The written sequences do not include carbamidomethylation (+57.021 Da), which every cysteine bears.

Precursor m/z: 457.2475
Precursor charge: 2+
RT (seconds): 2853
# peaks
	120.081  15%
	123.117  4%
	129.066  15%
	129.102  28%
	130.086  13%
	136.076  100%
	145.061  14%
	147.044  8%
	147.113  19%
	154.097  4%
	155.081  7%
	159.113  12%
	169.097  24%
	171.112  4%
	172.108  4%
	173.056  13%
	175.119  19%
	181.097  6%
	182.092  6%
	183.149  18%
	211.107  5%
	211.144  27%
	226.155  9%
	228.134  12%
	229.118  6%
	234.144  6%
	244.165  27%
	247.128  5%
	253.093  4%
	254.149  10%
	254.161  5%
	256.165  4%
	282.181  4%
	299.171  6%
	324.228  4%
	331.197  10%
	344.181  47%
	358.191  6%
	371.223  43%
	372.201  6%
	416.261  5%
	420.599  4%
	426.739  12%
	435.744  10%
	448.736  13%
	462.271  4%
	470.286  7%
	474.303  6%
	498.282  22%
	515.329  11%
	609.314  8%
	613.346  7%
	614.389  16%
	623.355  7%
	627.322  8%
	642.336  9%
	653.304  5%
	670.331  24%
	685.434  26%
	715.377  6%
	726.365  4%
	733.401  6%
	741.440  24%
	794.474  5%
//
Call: [Carbamyl]-EPRPFPK
Probability correct: 0.80
Could also be: none in contention
Labelled peaks: 371.223 y6^2 | 129.102 y1-18 | 244.165 y2 | 670.331 b5 | 741.440 y6 | 498.282 internal PRPF | 147.113 y1 | 120.081 immonium F | 145.061 a1 | 173.056 b1 | 130.086 y1-17 | 448.736 parent-17^2 | 226.155 y2-18 | 642.336 a5 | 653.304 b5-17

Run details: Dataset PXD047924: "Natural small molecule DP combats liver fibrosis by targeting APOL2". Sample organism: Homo sapiens. Sample conditions: strain: LX-2; material: hepatic stellate cells (live-cell labeling); comparison: 10 µM DP-PT probe versus no-probe control. The digesting enzyme was trypsin. Run on Q Exactive, fragmented with HCD.